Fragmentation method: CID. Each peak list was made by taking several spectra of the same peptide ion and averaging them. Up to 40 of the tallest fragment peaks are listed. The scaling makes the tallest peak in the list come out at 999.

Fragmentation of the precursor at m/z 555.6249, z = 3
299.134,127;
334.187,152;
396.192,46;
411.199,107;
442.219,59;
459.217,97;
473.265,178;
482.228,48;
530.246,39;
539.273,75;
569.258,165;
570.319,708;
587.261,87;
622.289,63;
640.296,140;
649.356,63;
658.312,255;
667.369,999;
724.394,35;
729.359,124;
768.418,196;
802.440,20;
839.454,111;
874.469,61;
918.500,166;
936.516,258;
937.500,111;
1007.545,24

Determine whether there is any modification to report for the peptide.
Nope.

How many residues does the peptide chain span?
It contains 19 residues.

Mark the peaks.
[(473.27, "y5"), (570.32, "y6"), (667.37, "y7"), (334.19, "y7²⁺"), (768.42, "y8"), (839.45, "y9"), (936.52, "y10"), (1007.55, "y11"), (459.22, "b6"), (587.26, "b7"), (658.31, "b8"), (729.36, "b9"), (649.36, "y7-H2O"), (918.50, "y10-H2O"), (299.13, "b4-H2O"), (569.26, "b7-H2O"), (640.30, "b8-H2O")]

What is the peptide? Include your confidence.
ASSAAAQAAPATPPPATGK (prob. 99%)

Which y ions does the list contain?
y5, y6, y7, y8, y9, y10 and y11.